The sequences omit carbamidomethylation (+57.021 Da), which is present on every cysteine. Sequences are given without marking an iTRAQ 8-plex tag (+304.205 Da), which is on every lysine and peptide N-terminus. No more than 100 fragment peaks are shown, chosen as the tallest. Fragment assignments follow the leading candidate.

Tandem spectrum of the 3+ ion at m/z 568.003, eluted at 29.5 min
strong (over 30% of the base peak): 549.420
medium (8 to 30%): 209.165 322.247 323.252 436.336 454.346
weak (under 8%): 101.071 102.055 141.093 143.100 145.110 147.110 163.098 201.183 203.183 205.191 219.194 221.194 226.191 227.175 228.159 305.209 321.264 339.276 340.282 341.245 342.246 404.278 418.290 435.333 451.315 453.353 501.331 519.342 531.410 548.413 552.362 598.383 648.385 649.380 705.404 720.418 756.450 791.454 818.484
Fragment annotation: 451.32: y1 | 552.36: y2 | 756.45: y4 | 418.29: b1 | 519.34: b2 | 648.39: b3 | 705.40: b4 | 818.48: b5 | 501.33: b2-H2O | 101.07: imm. Q | 102.06: imm. E | 305.21: tag ion
Sequences that fit:
- LTEGIQGFTK - fairly confident, 90%
Chemical formula: C63[13C]14H128N18[15N]2O22; Calculated mass: 1700.9922 Da; Intensity explained: 11%; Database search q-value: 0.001; Organism: Microcystis aeruginosa; Neutral mass: 1700.987 Da

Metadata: Source organism: Microcystis aeruginosa. The sample: strain: FACHB-905; material: cells; medium: BG-11 with varied phosphorus; time: 7 days; mixed conditions: phosphorus 5.4 mg/L (2 replicates), 0.054 mg/L (3 replicates), 0 mg/L (3 replicates); fraction: SCX fraction 6. The proteins were cleaved with trypsin. MS2 spectra: HCD, acquired on Q Exactive HF.